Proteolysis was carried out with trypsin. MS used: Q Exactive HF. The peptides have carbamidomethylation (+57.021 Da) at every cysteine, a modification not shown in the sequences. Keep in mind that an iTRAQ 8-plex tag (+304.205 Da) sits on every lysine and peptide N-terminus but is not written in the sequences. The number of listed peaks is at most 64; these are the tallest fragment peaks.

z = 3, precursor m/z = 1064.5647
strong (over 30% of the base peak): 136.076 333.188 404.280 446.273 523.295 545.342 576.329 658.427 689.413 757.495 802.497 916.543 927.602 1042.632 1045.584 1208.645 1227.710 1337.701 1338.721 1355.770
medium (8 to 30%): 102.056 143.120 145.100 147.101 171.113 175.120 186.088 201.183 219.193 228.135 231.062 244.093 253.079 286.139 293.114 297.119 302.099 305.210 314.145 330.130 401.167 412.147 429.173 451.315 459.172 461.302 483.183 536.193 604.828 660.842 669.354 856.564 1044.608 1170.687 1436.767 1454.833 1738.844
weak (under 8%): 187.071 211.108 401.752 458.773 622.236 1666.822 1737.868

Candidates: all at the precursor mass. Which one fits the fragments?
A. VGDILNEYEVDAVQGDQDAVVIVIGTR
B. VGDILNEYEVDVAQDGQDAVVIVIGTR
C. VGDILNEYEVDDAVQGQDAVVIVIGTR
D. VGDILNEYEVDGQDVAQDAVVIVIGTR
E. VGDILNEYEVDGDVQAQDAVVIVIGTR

It's C: VGDILNEYEVDDAVQGQDAVVIVIGTR. How many b and y ions match? 20 for A, 21 for B, 25 for C, 20 for D and 20 for E.

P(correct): 0.99
Matched peaks: 175.120 (y1); 333.188 (y3); 446.273 (y4); 545.342 (y5); 658.427 (y6); 757.495 (y7); 856.564 (y8); 927.602 (y9); 1042.632 (y10); 1170.687 (y11); 1227.710 (y12); 1355.770 (y13); 1454.833 (y14); 404.280 (b1); 461.302 (b2); 576.329 (b3); 689.413 (b4); 802.497 (b5); 916.543 (b6); 1045.584 (b7); 1208.645 (b8); 1337.701 (b9); 1436.767 (b10); 1666.822 (b12); 1737.868 (b13); 143.120 (internal-AV-28); 171.113 (internal-AV); 186.088 (internal-QG); 187.071 (internal-DA); 228.135 (internal-LN); 231.062 (internal-DD); 244.093 (internal-NE); 286.139 (internal-GDI); 293.114 (internal-EY); 302.099 (internal-DDA); 314.145 (internal-QGQ); 330.130 (internal-VDD); 401.167 (internal-VDDA); 429.173 (internal-QGQD); 459.172 (internal-EVDD); 102.056 (Imm-E); 136.076 (Imm-Y)